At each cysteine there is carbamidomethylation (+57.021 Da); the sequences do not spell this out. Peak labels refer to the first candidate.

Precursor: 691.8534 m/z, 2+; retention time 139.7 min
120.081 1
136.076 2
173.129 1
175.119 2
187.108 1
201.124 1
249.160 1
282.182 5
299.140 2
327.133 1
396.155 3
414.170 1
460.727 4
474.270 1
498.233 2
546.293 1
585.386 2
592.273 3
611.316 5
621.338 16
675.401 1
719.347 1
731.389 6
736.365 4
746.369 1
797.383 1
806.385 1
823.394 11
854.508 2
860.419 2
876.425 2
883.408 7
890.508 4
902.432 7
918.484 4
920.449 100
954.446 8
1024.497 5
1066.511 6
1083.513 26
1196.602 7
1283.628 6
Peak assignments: y1 at 175.12, y4 at 474.27, y5 at 621.34, y6 at 736.37, y7 at 823.39, y8 at 920.45, y8²⁺ at 460.73, y9 at 1083.51, y10 at 1196.60, y11 at 1283.63, b2 at 187.11, y8-H2O at 902.43, b3-H2O at 282.18, SI-CO internal at 173.13, SI internal at 201.12, Imm-F at 120.08, Imm-Y at 136.08
Peptide candidates:
  VSIYPSDFGLER - 99%
Elemental formula: C63H95N15O20
Intensity explained: 73%
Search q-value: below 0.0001
Protein: NUC153 domain-containing protein (BN1205_018380, V4ZM93)
Position in protein: 362-373
Organism: Toxoplasma gondii
Precursor neutral mass: 1381.692 Da
Residues whose order the peaks leave open: G9-E11

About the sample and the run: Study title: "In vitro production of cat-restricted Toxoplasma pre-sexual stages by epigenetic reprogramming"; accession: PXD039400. The study covers Homo sapiens and Toxoplasma gondii RH. The sample: strain: RH AP2XII-1 mAID / AP2XI-2 mAID; material: infected human foreskin fibroblast cells; genotype: AP2XII-1 and AP2XI-2 conditional double knockdown (auxin-inducible degron); treatment: indole-3-acetic acid (AP2 depletion); time: 48 h; medium: DMEM with 10% fetal bovine serum. For digestion, trypsin was used. Measured on Q Exactive HF.